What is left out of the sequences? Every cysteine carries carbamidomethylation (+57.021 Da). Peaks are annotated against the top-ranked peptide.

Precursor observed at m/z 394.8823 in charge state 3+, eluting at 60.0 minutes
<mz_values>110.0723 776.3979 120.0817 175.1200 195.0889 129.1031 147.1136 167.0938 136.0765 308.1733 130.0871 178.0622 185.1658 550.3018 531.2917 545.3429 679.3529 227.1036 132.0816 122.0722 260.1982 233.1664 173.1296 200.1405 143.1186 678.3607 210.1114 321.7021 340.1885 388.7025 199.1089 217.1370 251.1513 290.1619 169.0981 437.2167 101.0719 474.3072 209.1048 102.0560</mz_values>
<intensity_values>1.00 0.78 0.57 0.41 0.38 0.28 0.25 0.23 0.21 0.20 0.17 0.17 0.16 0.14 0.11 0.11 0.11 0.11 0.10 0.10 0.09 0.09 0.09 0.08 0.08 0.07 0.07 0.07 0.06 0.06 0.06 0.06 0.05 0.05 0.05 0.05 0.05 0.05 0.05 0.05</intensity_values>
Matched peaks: 175.1200 [y(1) +R], 437.2167 [y(3) +FD], 550.3018 [y(4) +L], 776.3979 [y(6) +PE], 388.7025 [y(6)++], 185.1658 [a(2)], 167.0938 [int GH-CO], 195.0889 [int GH], 199.1089 [int PE-CO], 227.1036 [int PE], 308.1733 [int LGH], 340.1885 [int PEL], 102.0560 [imm. E], 110.0723 [imm. H], 120.0817 [imm. F]
Sequence: VLGHPELFDR, 0.99
Formula: C54H83N15O15; Monoisotopic mass: 1181.6193 Da; Share of listed intensity explained: 62%; Species: Candida albicans; Precursor neutral mass: 1181.625 Da; Order not fixed by the main ion series: V1-H4, P5-E6, F8-D9

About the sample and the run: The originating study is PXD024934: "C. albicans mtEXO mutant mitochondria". The analysed material came from Candida albicans. Conditions of this sample: material: isolated mitochondria; extract: FASP trypsin digest. Digestion of the proteins employed trypsin. Recorded with HCD fragmentation (instrument: LTQ Orbitrap Elite).